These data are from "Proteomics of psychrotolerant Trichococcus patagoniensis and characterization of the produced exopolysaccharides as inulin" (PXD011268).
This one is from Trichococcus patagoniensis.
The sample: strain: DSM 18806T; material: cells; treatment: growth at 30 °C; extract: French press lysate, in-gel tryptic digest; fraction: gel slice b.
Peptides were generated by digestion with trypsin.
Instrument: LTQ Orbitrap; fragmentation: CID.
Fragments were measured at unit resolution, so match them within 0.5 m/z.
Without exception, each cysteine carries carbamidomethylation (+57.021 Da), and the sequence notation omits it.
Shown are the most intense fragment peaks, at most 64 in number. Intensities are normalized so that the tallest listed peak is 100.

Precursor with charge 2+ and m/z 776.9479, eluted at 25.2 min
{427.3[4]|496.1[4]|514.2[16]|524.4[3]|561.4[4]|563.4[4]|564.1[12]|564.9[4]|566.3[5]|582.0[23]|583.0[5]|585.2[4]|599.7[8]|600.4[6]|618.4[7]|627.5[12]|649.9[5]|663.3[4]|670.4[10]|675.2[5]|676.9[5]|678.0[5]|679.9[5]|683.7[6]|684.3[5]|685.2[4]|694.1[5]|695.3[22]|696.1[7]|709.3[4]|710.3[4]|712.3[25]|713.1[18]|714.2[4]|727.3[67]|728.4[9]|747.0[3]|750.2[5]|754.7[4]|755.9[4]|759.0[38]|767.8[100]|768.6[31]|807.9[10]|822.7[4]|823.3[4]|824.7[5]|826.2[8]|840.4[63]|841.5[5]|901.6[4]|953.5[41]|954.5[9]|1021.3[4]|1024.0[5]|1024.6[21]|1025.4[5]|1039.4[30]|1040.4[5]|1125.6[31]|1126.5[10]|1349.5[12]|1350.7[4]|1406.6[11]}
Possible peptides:
1. EGLQTAIIGRPNVGK: 99%
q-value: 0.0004 | From protein: tRNA modification GTPase MnmE (mnmE, A0A2T5IIH8) | Species: Trichococcus patagoniensis | Order not fixed by the main ion series: G2-L3, P11-V13
Identified fragments: y5 = 514.2, y6 = 670.4, y7 = 727.3, y8 = 840.4, y9 = 953.5, y10 = 1024.6, y11 = 1125.6, y11^2 = 563.4, y12^2 = 627.5, y14^2 = 712.3, b8 = 826.2, b10 = 1039.4, b13 = 1349.5, b14 = 1406.6, y5-H2O = 496.1, y7-H2O = 709.3, y8-NH3 = 823.3, b6-H2O = 582.0, b7-H2O = 695.3, precursor-H2O^2 = 767.8, y7 iso1 = 728.4, y8 iso1 = 841.5, y9 iso1 = 954.5, y10 iso1 = 1025.4, b10 iso1 = 1040.4, y11 iso1 = 1126.5